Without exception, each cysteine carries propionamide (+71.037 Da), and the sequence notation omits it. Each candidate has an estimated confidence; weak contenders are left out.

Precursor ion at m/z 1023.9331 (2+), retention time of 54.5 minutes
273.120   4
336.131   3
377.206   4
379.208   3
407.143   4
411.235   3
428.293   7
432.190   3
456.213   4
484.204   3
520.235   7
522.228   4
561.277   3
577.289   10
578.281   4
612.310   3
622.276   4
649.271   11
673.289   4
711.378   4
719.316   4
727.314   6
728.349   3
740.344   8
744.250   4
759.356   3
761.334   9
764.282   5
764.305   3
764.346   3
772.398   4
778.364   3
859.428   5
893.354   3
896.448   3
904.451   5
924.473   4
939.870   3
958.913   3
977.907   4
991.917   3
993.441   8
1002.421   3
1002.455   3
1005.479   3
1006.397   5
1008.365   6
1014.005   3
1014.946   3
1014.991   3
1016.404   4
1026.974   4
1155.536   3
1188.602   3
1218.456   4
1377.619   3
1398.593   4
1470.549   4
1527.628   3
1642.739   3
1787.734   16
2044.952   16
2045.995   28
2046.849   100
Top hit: MQM(ox)LEDEDDLAYAETEK (80%) or M(ox)QMLEDEDDLAYAETEK (15%)
Positional isomers that this scan does not fully resolve.
Source protein: Cytoplasmic dynein 1 heavy chain 1 (DYNC1H1, Q14204)
Protein's organism: Homo sapiens
Neutral mass: 2045.852 Da
Assignments under the best match:
ion	m/z
y3	377.206
b3	407.143
b4	520.235
y5	577.289
b5	649.271
y6	740.344
b6	764.305
b7	893.354
y8	924.473
b8	1008.365
b10-H2O	1218.456
y12	1398.593
b12	1470.549
y13	1527.628
y15	1787.734
prec	2046.849

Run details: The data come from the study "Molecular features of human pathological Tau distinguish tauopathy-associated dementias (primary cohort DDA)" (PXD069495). The origin of the sample is Homo sapiens. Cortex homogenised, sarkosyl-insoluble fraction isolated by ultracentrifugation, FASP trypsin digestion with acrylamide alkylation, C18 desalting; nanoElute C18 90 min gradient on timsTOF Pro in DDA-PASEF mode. Recorded for this sample: material: cerebral cortex; clinical group: chronic traumatic encephalopathy; extract: sarkosyl-insoluble fraction. The digesting enzyme was trypsin. Acquisition was done on timsTOF Pro.